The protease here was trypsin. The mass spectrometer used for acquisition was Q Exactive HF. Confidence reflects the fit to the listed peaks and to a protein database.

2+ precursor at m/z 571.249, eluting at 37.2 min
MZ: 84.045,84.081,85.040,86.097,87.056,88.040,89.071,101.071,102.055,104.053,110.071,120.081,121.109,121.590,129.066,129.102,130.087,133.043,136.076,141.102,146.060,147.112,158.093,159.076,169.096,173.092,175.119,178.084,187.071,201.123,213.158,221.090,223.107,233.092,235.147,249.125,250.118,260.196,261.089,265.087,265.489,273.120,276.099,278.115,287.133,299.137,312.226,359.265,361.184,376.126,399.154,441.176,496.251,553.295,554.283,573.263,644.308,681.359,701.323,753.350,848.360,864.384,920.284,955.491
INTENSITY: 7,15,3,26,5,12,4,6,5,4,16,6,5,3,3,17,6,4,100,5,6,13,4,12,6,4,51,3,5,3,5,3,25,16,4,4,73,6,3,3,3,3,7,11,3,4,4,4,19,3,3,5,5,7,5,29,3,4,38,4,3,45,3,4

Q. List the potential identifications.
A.
- NYYGAPDADR (almost certain, 99%)

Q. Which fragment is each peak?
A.
| m/z | ion |
|---|---|
| 175.119 | y1 |
| 361.184 | y3 |
| 573.263 | y5 |
| 287.133 | y5++ |
| 644.308 | y6 |
| 701.323 | y7 |
| 864.384 | y8 |
| 278.115 | b2 |
| 441.176 | b3 |
| 158.093 | y1-NH3 |
| 273.120 | y2-NH3 |
| 261.089 | b2-NH3 |
| 87.056 | a1 |
| 250.118 | a2 |
| 101.071 | internal-GA-CO |
| 129.066 | internal-GA |
| 141.102 | internal-AP-CO |
| 159.076 | internal-DA-CO |
| 169.096 | internal-AP |
| 187.071 | internal-DA |
| 221.090 | internal-YG |
| 399.154 | internal-PDAD |
| 88.040 | Imm-D |
| 136.076 | Imm-Y |

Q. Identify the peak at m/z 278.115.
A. The ion b2 gives the peak at m/z 278.115; it corresponds to the first 2 residues (NY), charge 1+.

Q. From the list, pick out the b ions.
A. b2 and b3.